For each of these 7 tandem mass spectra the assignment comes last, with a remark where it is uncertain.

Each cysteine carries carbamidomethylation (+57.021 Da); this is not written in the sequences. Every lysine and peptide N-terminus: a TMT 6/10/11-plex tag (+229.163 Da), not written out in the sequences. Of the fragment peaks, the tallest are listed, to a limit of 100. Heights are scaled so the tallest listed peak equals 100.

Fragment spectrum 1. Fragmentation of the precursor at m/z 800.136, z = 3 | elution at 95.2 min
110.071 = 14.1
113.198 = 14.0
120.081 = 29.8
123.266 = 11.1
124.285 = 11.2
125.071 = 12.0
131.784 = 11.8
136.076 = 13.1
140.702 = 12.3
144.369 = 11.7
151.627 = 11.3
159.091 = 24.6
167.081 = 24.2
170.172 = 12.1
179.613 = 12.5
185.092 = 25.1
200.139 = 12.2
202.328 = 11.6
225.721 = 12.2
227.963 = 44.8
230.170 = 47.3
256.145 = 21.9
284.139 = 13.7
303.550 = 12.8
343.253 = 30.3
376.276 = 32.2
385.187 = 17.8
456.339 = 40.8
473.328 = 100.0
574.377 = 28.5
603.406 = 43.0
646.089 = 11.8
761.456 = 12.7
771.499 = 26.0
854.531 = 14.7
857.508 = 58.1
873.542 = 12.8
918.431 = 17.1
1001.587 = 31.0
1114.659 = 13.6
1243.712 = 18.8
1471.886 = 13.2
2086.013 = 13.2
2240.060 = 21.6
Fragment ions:
immonium F	120.081
immonium W	159.091
internal PS-H2O	167.081
internal PS	185.092
tag ion	230.170
internal PW-CO	256.145
internal PW	284.139
b(1)	343.253
y(1)	376.276
internal PWT	385.187
b(2)	456.339
y(2)	473.328
y(3)	574.377
b(3)	603.406
b(5)	771.499
b(6)-H2O	854.531
y(5)	857.508
b(7)	1001.587
b(8)	1114.659
b(9)	1243.712
First choice: LIFPATELEPSIPWTPK as its M+1 isotope (99%)
Neutral mass: 2397.386 Da (M+1 peak); Order not shown by the fragments: P4-A5, T6-E7, P10-I12, P13-W14

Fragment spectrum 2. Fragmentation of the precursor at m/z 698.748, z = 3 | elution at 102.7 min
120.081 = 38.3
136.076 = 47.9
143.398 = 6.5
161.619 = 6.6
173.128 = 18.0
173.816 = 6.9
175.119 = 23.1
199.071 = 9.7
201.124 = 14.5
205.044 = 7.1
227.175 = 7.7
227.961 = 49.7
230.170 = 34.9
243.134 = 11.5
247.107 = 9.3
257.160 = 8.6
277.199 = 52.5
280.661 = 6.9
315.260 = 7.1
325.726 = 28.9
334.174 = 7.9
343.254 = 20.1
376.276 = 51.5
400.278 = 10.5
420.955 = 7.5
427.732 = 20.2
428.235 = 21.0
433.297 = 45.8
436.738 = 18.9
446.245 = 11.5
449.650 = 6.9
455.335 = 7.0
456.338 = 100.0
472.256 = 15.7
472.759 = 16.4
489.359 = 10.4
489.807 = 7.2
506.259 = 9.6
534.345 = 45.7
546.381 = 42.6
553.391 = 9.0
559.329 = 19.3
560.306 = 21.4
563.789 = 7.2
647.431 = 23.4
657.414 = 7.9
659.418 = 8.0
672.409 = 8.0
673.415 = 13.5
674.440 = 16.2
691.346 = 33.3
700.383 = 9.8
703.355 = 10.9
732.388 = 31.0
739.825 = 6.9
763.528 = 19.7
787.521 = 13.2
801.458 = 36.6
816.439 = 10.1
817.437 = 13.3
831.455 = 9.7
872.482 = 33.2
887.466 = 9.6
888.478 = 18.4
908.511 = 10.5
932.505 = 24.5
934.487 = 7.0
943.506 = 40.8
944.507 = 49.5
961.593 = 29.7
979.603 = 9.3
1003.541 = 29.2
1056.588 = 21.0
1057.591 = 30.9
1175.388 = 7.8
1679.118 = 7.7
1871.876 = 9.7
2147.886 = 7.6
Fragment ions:
immonium Y	136.076
tag ion	230.170
y(1)	376.276
b(2)-H2O	428.235
b(2)	446.245
y(2)	489.359
y(3)	546.381
b(3)	559.329
y(4)-NH3	657.414
b(4)	672.409
b(4) 13C	673.415
y(4)	674.440
y(5)	787.521
b(5)	801.458
First choice: ESILEAYTGIIQGLK as its M+1 isotope (99%)
Neutral mass: 2093.222 Da (M+1 peak); Order not shown by the fragments: E1-S2, A6-I10

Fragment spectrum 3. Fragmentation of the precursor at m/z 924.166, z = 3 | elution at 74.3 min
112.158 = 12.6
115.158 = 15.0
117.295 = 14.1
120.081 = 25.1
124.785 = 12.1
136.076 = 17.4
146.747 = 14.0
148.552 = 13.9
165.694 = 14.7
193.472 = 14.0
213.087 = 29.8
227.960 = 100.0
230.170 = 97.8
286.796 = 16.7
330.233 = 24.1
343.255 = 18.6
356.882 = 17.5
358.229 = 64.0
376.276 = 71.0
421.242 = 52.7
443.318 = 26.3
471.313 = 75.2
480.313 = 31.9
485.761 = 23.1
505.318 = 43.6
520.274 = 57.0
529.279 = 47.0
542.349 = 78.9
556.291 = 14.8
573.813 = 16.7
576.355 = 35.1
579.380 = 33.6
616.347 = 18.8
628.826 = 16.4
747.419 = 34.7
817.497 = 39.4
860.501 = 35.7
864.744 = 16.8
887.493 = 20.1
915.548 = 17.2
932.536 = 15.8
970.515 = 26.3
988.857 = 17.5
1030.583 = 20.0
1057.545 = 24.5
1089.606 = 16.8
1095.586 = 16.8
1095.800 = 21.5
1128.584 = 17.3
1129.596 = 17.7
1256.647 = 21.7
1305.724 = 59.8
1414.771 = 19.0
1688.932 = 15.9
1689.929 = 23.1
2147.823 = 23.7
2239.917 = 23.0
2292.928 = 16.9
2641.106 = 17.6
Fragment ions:
immonium F	120.081
tag ion	230.170
b(1)	343.255
y(1)	376.276
b(5)++	421.242
b(2)	480.313
b(6)++	485.761
y(2)	505.318
b(7)-H2O++	520.274
b(7)++	529.279
b(3)	579.380
y(3)-NH3	616.347
b(9)++	628.826
y(4)	747.419
y(5)	860.501
b(6)	970.515
b(7)	1057.545
y(7)	1089.606
b(8)	1128.584
b(8) 13C	1129.596
b(9)	1256.647
y(10)	1414.771
First choice: LHVFDESAQVPDLTQINQEK as its M+1 isotope (99%)
Neutral mass: 2769.476 Da (M+1 peak); Order not shown by the fragments: F4-D5, P11-L13, T14-Q15, N17-Q18

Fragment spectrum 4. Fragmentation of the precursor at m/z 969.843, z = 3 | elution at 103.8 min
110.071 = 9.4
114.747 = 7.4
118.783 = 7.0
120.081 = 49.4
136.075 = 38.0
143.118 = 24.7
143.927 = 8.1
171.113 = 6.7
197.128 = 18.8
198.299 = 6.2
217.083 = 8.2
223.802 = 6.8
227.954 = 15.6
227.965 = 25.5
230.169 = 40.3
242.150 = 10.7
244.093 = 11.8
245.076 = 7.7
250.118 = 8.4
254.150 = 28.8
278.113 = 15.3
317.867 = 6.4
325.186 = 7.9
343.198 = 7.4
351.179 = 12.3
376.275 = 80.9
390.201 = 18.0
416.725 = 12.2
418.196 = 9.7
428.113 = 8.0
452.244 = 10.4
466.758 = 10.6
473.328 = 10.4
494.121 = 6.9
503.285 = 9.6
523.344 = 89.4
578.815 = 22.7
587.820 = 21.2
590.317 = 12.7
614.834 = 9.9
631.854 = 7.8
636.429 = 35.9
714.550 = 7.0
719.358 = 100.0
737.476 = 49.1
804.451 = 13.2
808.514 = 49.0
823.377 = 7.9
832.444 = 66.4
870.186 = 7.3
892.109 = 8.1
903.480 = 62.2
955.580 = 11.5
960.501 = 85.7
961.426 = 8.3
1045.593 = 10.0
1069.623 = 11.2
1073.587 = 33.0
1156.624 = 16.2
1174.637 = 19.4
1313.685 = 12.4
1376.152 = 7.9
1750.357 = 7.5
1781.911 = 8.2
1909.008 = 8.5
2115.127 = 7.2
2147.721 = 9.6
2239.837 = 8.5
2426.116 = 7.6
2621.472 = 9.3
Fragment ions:
immonium F	120.081
immonium Y	136.075
internal GL-CO	143.118
internal GL	171.113
internal SE	217.083
tag ion	230.169
internal IAG	242.150
internal EN	244.093
internal DE	245.076
internal NY-CO	250.118
internal NY	278.113
internal AGLT	343.198
y(1)	376.275
b(1)	390.201
b(2)	503.285
y(2)	523.344
b(3)	590.317
y(3)	636.429
b(4)	719.358
y(4)	737.476
a(5)	804.451
y(5)	808.514
b(5)	832.444
b(6)	903.480
y(6)	955.580
b(7)	960.501
a(8)	1045.593
y(7)	1069.623
b(8)	1073.587
b(9)-H2O	1156.624
b(9)	1174.637
y(9)	1313.685
First choice: CLSEIAGLTAANYDENFATLFK as its M+1 isotope (98%)
Neutral mass: 2906.507 Da (M+1 peak); Order not shown by the fragments: A10-Y13, D14-E15

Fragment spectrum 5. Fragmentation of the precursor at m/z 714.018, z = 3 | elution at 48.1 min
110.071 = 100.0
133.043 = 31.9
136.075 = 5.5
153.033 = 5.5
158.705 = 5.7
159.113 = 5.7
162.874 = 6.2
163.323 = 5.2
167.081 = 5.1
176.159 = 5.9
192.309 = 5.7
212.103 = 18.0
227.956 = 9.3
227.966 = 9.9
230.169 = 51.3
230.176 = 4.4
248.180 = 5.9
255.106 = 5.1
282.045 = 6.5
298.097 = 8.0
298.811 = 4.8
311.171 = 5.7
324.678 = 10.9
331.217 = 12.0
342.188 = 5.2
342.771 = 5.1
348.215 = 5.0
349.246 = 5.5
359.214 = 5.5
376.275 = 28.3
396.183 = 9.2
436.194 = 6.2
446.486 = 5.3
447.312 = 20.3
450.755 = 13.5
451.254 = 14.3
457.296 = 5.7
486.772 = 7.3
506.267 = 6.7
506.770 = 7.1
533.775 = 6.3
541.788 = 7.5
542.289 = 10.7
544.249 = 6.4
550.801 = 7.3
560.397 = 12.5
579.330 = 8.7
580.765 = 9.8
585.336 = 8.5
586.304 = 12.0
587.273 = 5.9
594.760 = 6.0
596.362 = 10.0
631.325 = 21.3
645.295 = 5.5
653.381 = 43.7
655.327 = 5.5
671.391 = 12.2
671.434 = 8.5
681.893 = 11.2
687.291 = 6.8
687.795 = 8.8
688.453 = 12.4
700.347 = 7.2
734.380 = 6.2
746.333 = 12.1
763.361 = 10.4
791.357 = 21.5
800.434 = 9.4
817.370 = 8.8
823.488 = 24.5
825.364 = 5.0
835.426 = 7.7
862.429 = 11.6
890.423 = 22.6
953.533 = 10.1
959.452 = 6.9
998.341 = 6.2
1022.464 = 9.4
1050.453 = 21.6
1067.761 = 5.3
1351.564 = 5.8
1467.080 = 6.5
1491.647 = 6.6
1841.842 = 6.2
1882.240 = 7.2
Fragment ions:
immonium H	110.071
immonium C(cam)	133.043
immonium Y	136.075
tag ion	230.169
a(1)	331.217
b(1)	359.214
y(1)	376.275
y(3)-NH3	579.330
y(3)	596.362
b(4)	631.325
y(4)	653.381
b(10)++	687.291
b(10)++ 13C	687.795
a(5)	763.361
b(5)	791.357
y(6)	823.488
a(6)	862.429
b(6)	890.423
a(7)	1022.464
b(7)	1050.453
First choice: ETGNCVCHEGIGGYK as its M+1 isotope (99%)
Neutral mass: 2139.032 Da (M+1 peak); Order not shown by the fragments: T2-N4, H8-E9, G13-Y14

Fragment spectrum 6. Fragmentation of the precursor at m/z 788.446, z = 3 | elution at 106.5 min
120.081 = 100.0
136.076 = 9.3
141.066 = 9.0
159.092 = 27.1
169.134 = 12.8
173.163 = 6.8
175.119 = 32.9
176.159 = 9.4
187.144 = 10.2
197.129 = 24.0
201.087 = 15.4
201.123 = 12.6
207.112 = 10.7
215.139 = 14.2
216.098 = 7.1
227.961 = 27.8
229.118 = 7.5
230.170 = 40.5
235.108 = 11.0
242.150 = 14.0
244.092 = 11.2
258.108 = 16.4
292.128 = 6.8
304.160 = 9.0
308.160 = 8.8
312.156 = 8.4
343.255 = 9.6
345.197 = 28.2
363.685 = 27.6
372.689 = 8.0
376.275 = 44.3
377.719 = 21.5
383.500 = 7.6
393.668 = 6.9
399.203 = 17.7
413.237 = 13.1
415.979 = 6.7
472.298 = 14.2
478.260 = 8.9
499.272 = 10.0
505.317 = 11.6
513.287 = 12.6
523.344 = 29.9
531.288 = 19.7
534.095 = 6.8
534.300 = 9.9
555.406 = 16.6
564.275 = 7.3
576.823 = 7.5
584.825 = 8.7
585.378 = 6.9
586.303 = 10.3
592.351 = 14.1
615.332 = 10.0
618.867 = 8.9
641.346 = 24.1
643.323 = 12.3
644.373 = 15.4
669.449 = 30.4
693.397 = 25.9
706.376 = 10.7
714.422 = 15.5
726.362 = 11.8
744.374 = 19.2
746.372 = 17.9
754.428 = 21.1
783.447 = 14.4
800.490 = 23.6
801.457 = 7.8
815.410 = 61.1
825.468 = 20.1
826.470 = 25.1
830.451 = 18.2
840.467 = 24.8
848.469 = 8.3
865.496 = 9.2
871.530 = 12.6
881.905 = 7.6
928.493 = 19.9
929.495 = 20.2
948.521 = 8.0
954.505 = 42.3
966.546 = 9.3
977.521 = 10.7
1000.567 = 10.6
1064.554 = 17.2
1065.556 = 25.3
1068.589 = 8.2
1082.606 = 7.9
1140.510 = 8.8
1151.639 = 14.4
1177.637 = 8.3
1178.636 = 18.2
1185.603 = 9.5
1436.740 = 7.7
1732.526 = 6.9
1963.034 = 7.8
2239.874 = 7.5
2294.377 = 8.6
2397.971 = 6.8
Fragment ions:
immonium F	120.081
tag ion	230.170
internal LGA	242.150
y(1)	376.275
y(2)	505.317
b(3)	513.287
y(3)	592.351
b(4)	641.346
y(4)	693.397
b(5)	754.428
b(6)	825.468
b(6) 13C	826.470
y(5)	840.467
b(7)	954.505
First choice: PADQLAELTLGAIFTSEK as its M+1 isotope (99%)
Neutral mass: 2362.316 Da (M+1 peak); Order not shown by the fragments: P1-D3, L8-I13

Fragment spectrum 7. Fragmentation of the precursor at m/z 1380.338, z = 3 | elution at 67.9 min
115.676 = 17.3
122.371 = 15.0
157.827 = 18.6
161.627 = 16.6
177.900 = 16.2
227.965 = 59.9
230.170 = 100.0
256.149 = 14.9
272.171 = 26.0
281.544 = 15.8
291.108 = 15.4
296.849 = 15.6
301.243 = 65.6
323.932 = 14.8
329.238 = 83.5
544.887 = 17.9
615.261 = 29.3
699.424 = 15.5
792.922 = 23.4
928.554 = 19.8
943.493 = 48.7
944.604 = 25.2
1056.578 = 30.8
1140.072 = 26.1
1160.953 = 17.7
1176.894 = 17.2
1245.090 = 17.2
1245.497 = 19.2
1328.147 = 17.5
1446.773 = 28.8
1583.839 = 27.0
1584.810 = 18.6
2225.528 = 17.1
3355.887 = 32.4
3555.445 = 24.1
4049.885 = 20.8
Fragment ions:
tag ion	230.170
y(2)	272.171
a(1)	301.243
b(1)	329.238
internal PSSVED	615.261
b(5)	699.424
b(7)	943.493
y(6)	944.604
b(8)	1056.578
y(11)	1446.773
y(12)	1583.839
First choice: VPSSVEDLPDWQYDGSSTYQAHGENSDTTLKPR as its M+1 isotope (65%); else VPSSVEDLPDWQYDGSSTYQ[+0.9840]AHGENSDTTLKPR (15%); else VPSSVEDLPDWQYDGSSTYQAHGEN[+0.9840]SDTTLKPR (5%); else anything else (15%)
Either deamidation, or the instrument picked a heavier isotope.
Neutral mass: 4137.992 Da (M+1 peak)

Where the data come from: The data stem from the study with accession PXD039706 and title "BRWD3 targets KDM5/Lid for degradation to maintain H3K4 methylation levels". Source organism: Drosophila melanogaster. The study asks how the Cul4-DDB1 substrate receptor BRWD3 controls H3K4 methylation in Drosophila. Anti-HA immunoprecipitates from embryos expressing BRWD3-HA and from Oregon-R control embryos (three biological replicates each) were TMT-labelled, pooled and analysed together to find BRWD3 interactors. Sample conditions: material: embryos; time: 18-24 h after egg laying; extract: anti-HA immunoprecipitation; mixed conditions: BRWD3-HA IP and Oregon-R control IP, 3 replicates each. The protein sample was treated with trypsin for digestion. Fragmentation: HCD; instrument: Orbitrap Fusion.